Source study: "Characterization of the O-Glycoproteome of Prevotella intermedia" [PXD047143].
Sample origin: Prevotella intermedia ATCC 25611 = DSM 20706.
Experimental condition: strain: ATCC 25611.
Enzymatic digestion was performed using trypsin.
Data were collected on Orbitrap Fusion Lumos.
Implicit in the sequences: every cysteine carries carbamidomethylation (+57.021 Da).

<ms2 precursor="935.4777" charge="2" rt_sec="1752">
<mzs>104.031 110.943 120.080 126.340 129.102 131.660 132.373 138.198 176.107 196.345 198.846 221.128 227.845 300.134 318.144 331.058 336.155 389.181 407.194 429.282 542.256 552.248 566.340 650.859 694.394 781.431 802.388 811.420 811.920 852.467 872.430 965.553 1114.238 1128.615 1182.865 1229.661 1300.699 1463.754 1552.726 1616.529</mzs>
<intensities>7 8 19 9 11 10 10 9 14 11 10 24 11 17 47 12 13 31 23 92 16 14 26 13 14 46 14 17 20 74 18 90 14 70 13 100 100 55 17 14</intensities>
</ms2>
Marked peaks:
429.28 y4
566.34 y5
694.39 y6
781.43 y7
852.47 y8
965.55 y9
1128.62 y10
1229.66 y11
1300.70 y12
650.86 y12++
1463.75 y13
811.42 y15++
336.16 b3
407.19 b4
129.10 y1-H2O
318.14 b3-H2O
389.18 b4-H2O
552.25 b5-H2O
221.13 a2
120.08 Imm-F
811.92 y15++ 13C
Assignment: FTSAYATYIASQHPGKK (99%)
Elemental formula: C86H128N22O25; Calculated mass: 1868.9421 Da; Precursor error: -0.7 ppm; Share of listed intensity explained: 79%; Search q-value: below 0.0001; Order not fixed by the main ion series: F1-T2, P14-K17